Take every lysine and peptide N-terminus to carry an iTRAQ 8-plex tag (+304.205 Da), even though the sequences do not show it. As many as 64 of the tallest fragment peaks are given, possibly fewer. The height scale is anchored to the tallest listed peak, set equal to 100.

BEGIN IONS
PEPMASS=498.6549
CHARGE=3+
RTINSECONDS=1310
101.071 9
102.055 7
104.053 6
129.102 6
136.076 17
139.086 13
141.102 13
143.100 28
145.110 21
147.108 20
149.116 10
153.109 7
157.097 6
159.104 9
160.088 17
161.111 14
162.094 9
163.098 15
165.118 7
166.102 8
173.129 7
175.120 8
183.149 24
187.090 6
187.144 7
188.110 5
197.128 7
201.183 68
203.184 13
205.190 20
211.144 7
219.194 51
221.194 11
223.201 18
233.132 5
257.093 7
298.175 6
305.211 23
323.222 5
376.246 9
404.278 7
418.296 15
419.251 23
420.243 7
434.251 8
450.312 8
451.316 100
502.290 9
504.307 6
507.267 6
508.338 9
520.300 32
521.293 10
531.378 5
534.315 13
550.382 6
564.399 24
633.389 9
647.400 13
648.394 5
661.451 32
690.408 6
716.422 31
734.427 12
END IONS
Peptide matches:
#1 NTITVPLK 0.99
Mass error: -0.6 ppm; Bonds covered: 7 of 7; Protein: Purine-rich element-binding protein gamma (A0A3Q1GFT8); Location: 296-303; Order taken from the database: none
Annotation:
451.316 → y1
564.399 → y2
661.451 → y3
419.251 → b1
520.300 → b2
633.389 → b3
734.427 → b4
502.290 → b2-H2O
716.422 → b4-H2O
298.175 → internal TVP
305.211 → intact tag

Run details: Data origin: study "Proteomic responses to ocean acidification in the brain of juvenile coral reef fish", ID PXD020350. The material is from Acanthochromis polyacanthus. The sample: material: whole brain; time: juvenile, 5 weeks old; extract: protein, tryptic peptides, SCX fractionated; mixed channels: control and elevated CO2 (short-term, long-term, inter-generational) for sensitive and tolerant parental phenotypes. Protease for the digest: trypsin. The mass spectrometer was Q Exactive HF.